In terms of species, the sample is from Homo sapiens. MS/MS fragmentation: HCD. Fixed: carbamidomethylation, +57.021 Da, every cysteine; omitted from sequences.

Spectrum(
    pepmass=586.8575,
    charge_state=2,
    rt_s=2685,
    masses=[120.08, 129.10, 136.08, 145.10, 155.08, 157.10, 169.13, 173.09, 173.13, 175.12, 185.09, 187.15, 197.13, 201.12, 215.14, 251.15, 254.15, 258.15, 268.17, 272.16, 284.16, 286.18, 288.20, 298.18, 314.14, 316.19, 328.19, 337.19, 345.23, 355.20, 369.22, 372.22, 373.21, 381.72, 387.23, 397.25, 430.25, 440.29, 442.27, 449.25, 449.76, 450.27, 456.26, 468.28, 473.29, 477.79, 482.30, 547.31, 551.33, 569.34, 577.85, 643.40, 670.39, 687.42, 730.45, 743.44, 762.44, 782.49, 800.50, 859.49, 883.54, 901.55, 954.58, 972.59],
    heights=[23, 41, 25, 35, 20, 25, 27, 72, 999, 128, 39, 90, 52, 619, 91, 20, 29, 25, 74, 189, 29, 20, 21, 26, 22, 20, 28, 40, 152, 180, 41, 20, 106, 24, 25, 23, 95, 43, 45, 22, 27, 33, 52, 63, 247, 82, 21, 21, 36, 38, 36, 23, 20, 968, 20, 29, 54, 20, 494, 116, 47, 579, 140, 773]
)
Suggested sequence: SLATLTIQGIR (very strong)
Modified residues: none; Theoretical neutral mass: 1171.6925 Da; Error: +6.8 ppm; Intensity explained: 87%; Residues whose order the peaks leave open: S1-L2, T6-I7
Peak labels:
  145.10 AT-CO internal
  155.08 AT-H2O internal
  173.09 AT internal
  173.13 a2
  175.12 y1
  187.15 TL-CO internal
  197.13 TL-H2O internal
  201.12 b2
  215.14 TL internal
  254.15 b3-H2O
  268.17 LAT-H2O internal
  272.16 b3
  286.18 LAT internal
  288.20 y2
  298.18 TLT-H2O internal
  316.19 TLT internal
  345.23 y3
  355.20 b4-H2O
  373.21 b4
  387.23 ATLT internal
  442.27 y8-H2O²⁺
  456.26 y4-NH3
  468.28 b5-H2O
  473.29 y4
  477.79 y9-H2O²⁺
  569.34 b6-H2O
  577.85 p-H2O²⁺
  670.39 y6-NH3
  687.42 y6
  782.49 y7-H2O
  800.50 y7
  883.54 y8-H2O
  901.55 y8
  954.58 y9-H2O
  972.59 y9